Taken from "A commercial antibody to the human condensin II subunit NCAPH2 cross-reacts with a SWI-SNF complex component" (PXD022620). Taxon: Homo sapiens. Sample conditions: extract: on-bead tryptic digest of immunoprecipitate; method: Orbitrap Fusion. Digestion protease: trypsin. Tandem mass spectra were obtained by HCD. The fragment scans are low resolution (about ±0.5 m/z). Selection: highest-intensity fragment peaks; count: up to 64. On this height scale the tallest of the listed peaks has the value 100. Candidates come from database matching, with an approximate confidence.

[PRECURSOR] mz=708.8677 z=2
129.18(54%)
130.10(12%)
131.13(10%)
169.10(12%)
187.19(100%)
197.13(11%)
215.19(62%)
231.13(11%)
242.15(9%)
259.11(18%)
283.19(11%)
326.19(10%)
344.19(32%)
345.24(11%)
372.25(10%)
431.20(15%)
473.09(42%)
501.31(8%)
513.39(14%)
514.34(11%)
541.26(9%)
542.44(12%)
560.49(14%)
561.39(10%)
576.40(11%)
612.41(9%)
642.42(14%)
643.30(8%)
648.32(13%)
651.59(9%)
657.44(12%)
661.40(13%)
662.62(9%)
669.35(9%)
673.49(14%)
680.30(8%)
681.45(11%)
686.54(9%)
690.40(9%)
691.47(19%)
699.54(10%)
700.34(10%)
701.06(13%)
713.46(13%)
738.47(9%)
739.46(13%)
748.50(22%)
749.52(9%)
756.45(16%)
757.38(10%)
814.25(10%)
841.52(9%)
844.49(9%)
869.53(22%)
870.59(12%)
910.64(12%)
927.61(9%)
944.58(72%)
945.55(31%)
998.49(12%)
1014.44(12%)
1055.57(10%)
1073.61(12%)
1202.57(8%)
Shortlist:
1. TLEEPVSTEKNIG (firm)
Mods: none | Formula: C60H101N15O24 | Calculated mass: 1415.7144 Da | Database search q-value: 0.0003 | Source protein: Protein SCAF11 (SCAF11, Q99590) | Protein positions: 1451-1463 | Precursor neutral mass: 1415.721 Da
Explained peaks: a_2 (187.19); y_9 (944.58); b_2 (215.19); y_9(2+) or b_4 (473.09); b_3 (344.19); y_9 13C (945.55); y_7 (748.50); b_7 (756.45); y_4 (431.20); y_5 (560.49); y_6 (661.40); y_10 (1073.61); b_2-H2O (197.13); b_3-H2O (326.19); b_7 13C (757.38); y_10-H2O (1055.57); b_6 (669.35); b_7-H2O (738.47); y_7 13C (749.52); y_11 (1202.57)